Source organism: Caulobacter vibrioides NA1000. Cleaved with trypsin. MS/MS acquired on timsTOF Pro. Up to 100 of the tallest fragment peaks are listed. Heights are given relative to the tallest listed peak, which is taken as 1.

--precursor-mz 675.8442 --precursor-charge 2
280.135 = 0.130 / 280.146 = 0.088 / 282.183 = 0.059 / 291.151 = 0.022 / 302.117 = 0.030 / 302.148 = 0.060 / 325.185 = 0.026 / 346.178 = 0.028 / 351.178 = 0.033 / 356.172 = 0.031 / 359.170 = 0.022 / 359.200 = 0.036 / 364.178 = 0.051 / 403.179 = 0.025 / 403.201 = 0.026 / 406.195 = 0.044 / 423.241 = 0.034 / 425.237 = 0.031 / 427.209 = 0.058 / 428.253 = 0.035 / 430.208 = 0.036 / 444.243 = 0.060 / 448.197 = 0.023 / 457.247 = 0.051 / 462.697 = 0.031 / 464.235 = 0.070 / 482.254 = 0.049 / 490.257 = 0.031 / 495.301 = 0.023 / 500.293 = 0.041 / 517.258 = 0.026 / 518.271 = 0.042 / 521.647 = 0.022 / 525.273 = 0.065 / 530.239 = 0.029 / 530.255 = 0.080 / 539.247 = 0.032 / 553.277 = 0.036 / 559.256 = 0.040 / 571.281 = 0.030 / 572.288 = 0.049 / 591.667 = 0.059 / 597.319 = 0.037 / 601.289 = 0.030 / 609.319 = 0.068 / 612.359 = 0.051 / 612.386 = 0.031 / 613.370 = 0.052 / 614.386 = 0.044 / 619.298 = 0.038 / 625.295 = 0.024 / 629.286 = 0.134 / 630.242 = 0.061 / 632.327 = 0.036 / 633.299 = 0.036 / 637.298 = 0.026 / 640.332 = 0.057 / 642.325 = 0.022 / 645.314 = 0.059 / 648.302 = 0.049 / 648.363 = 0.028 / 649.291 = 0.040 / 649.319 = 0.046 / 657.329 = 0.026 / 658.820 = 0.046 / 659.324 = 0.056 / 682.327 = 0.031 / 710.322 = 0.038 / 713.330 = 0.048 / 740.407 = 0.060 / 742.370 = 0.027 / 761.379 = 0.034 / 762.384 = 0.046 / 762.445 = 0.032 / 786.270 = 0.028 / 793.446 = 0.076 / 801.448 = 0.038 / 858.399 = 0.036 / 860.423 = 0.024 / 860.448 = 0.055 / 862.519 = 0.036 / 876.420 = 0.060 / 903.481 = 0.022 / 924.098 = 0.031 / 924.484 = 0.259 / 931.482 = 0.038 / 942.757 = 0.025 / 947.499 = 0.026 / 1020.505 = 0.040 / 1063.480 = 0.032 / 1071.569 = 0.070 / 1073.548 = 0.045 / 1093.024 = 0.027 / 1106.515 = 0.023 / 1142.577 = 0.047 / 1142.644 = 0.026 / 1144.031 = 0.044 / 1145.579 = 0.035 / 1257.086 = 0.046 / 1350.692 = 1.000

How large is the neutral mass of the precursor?
1349.674 Da, the result of (m/z minus 1.00728) times 2.

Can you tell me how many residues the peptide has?
12 residues in total.

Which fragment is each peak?
| m/z | ion |
|---|---|
| 609.319 | y5 |
| 793.446 | y7 |
| 924.484 | y8 |
| 1071.569 | y9 |
| 1142.577 | y10 |
| 640.332 | y11++ |
| 280.135 | b3 |
| 427.209 | b4 |
| 629.286 | b6 |
| 742.370 | b7 |
| 601.289 | a6 |
| 1350.692 | p |

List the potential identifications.
AHAFMALDYLAK (high)